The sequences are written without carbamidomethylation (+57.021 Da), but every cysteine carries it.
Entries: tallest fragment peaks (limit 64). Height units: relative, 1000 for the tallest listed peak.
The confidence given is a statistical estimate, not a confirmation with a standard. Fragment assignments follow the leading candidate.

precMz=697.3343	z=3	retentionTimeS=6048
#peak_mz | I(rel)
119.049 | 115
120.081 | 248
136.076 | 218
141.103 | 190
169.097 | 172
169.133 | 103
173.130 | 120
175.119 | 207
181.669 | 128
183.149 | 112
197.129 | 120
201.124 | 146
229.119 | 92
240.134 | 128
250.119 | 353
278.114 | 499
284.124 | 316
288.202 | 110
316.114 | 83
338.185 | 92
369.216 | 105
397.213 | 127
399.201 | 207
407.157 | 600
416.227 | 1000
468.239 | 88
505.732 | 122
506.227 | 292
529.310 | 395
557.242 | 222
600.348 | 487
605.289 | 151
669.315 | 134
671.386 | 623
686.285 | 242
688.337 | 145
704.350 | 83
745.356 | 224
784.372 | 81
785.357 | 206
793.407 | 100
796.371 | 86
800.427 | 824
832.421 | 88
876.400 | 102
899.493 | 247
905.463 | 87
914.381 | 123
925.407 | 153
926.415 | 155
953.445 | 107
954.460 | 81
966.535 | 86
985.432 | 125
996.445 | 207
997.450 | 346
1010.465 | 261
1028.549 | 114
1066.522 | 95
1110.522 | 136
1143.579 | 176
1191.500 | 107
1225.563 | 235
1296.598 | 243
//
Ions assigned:
136.08  Y immonium
141.10  int. PA-CO
169.10  int. PA
169.13  int. VP-CO
175.12  y1
197.13  int. VP
201.12  int. EV-CO
229.12  int. EV
240.13  int. PAA
250.12  a2
278.11  b2
316.11  int. ADE
399.20  y4-NH3
407.16  b3
416.23  y4
506.23  b4
529.31  y5
557.24  int. PAAMAD
600.35  y6
671.39  y7
745.36  b7
784.37  y16-NH3++
800.43  y8
876.40  b8
899.49  y9
1028.55  y10
1143.58  y11
1191.50  b11
Sequence: NYEVPAAMADEVEAALPGSR (almost certain, 99%)
Theoretical neutral mass: 2088.9786 Da
Share of listed intensity explained: 60%
Bond coverage: 14 of 19
Observed mass: 2088.981 Da
Order not shown by the fragments: N1-Y2, P5-A7, P17-S19

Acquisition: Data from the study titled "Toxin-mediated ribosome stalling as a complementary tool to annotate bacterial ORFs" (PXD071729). Sample species: Mycobacterium tuberculosis H37Rv. Proteins were subjected to digestion with trypsin. Note that the instrument was Orbitrap Eclipse.